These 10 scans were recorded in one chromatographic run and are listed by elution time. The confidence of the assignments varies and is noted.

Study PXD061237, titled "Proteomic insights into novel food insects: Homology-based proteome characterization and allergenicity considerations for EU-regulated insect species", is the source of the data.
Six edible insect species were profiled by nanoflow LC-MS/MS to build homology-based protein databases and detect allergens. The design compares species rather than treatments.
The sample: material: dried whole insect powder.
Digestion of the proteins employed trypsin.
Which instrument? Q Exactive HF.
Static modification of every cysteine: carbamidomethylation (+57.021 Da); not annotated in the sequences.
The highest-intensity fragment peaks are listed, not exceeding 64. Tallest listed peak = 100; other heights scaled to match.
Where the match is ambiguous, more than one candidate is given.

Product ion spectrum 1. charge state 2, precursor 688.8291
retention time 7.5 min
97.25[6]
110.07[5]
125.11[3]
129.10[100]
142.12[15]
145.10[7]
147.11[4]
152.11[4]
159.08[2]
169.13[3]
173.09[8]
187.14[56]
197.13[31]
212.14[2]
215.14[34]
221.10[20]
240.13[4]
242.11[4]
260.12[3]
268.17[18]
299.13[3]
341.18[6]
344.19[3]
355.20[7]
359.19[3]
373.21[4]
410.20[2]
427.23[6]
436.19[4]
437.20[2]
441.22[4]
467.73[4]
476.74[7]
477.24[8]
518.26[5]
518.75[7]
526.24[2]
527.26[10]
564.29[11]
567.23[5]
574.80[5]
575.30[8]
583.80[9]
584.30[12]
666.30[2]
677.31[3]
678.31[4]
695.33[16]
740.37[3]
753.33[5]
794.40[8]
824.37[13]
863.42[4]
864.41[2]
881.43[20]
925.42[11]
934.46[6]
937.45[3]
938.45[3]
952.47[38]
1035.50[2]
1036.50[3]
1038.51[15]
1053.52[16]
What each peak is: nothing assigned
Likeliest peptide: none found
Measured neutral mass: 1375.644 Da

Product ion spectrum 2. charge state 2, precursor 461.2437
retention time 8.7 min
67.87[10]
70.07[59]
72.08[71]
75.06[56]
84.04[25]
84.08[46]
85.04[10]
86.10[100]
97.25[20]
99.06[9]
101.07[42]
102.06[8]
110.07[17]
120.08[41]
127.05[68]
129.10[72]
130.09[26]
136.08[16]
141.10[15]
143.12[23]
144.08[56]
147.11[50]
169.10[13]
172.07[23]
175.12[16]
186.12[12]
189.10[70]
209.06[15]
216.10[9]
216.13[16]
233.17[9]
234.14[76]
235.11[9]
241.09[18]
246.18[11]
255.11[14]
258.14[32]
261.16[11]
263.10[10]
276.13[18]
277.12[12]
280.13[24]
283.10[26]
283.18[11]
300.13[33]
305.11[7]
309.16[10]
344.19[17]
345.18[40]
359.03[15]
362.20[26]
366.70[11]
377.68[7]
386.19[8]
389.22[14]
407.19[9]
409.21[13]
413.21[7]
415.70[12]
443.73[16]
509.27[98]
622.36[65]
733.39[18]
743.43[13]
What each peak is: 84.04: Q-17 immonium, 84.08: K-17 immonium, 86.10: L/I immonium, 101.07: Q immonium, 129.10: y1-18, 130.09: y1-17, 144.08: a2, 147.11: y1, 172.07: b2, 216.13: y2-18, 234.14: y2, 283.10: b3-17, 300.13: b3, 366.70: y6-18^2+, 413.21: b4, 509.27: y4, 622.36: y5, 733.39: y6-17
Likeliest peptide: NGQLM[Oxidation]KSK
Estimated confidence: leaning
Measured neutral mass: 920.473 Da

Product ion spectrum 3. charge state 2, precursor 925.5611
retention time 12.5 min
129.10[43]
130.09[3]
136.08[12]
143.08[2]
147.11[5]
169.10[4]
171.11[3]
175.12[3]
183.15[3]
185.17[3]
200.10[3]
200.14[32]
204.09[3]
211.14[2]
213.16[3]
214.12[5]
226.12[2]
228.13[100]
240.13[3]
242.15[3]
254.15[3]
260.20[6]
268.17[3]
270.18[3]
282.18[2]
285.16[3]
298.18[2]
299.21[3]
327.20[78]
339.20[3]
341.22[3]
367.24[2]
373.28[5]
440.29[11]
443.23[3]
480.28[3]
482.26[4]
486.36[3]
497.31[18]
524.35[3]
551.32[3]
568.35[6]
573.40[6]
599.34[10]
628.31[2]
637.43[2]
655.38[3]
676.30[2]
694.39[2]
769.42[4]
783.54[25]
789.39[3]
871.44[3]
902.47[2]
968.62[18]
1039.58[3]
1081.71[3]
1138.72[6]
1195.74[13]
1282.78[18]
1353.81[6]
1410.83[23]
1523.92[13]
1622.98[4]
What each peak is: nothing assigned
Likeliest peptide: no peptide assigned
Measured neutral mass: 1849.108 Da

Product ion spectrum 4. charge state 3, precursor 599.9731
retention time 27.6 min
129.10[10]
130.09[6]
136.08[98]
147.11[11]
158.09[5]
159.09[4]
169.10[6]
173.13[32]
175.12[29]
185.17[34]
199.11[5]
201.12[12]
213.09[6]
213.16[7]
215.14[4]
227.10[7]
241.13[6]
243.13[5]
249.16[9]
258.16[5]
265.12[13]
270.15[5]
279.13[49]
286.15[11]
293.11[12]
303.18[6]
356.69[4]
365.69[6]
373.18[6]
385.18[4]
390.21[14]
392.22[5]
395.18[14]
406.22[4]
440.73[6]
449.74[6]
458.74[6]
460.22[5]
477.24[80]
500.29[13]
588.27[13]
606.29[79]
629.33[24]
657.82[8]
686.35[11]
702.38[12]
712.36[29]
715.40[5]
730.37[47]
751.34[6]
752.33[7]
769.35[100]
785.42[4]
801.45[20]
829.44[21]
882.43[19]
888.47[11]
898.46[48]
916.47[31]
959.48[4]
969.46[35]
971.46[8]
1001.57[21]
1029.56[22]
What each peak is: nothing assigned
Likeliest peptide: none found
Measured neutral mass: 1796.897 Da

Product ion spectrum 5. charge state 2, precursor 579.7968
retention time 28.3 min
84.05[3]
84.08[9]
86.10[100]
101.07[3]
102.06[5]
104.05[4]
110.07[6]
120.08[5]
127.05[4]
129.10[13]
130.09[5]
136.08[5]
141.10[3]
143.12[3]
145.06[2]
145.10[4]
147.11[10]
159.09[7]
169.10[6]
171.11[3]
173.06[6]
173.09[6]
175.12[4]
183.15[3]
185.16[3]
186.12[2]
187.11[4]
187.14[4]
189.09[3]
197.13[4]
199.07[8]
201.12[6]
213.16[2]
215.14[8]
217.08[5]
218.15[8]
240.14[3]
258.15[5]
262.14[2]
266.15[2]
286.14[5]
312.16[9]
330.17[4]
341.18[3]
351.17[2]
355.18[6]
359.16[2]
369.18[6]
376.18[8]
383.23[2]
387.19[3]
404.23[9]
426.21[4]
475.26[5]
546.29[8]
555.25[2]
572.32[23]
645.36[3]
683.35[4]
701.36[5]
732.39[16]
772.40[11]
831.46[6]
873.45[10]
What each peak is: nothing assigned
Likeliest peptide: unassigned
Measured neutral mass: 1157.579 Da

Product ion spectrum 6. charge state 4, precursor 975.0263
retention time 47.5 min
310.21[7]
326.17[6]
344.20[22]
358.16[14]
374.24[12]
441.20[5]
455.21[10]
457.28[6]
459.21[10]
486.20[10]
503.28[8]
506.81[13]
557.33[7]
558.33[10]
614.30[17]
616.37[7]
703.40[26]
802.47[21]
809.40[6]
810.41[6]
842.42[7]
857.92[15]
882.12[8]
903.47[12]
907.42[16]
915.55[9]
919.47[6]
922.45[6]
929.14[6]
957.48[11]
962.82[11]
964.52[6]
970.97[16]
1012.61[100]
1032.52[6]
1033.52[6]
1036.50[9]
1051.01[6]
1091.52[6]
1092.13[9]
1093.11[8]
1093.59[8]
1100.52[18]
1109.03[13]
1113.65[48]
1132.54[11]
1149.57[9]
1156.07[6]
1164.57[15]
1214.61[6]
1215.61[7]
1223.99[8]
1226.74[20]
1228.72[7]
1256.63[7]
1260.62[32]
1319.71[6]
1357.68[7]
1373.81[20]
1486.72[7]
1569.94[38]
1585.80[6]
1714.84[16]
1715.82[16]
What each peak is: nothing assigned
Likeliest peptide: no confident match
Measured neutral mass: 3896.076 Da

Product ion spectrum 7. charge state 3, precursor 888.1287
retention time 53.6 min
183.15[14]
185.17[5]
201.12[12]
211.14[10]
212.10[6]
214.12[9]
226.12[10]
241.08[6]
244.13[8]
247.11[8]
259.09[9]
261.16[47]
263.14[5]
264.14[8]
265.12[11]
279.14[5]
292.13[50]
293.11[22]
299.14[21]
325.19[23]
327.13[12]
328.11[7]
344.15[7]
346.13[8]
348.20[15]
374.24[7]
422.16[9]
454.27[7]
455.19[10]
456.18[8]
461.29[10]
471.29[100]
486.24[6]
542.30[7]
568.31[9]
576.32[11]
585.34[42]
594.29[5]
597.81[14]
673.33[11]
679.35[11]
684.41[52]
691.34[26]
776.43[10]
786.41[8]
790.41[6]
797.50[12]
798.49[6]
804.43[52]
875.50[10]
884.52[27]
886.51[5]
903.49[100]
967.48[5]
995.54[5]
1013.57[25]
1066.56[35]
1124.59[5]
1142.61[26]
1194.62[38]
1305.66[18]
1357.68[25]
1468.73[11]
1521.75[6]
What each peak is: nothing assigned
Likeliest peptide: no confident match
Measured neutral mass: 2661.364 Da

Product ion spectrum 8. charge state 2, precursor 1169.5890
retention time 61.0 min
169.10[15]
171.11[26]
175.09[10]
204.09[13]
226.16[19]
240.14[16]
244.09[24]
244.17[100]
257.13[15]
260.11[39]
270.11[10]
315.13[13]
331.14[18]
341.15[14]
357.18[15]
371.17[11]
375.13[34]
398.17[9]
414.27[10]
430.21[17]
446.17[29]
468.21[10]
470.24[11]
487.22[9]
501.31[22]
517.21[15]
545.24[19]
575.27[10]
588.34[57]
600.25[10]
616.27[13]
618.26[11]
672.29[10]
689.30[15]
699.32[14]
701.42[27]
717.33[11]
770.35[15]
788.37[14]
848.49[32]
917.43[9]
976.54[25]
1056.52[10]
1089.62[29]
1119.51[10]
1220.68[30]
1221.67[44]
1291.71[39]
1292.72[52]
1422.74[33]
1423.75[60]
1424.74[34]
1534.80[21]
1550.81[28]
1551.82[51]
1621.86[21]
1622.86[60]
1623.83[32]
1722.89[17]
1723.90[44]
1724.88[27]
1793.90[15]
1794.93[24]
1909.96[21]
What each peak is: nothing assigned
Likeliest peptide: unidentified
Measured neutral mass: 2337.163 Da

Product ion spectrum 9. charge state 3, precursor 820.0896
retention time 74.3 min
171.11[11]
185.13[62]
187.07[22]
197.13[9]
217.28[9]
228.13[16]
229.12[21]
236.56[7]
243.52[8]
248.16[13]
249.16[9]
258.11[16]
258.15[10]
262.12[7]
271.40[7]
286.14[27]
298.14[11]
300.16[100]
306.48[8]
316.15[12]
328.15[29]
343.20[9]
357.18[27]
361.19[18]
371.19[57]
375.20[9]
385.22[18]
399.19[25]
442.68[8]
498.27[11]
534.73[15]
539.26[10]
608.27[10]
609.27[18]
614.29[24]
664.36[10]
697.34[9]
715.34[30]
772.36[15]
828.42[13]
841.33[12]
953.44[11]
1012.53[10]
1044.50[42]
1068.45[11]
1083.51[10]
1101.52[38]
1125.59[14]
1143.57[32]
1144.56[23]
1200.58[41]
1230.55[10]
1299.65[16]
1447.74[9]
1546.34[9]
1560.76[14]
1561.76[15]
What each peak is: nothing assigned
Likeliest peptide: no reliable match
Measured neutral mass: 2457.247 Da

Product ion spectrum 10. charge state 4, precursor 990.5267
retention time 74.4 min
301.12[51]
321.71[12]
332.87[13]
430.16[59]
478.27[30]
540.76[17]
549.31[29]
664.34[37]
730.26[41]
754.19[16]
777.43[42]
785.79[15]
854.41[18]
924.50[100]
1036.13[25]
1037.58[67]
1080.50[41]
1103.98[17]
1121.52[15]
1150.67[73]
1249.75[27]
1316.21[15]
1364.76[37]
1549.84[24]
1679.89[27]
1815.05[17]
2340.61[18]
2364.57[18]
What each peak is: nothing assigned
Likeliest peptide: no reliable match
Measured neutral mass: 3958.078 Da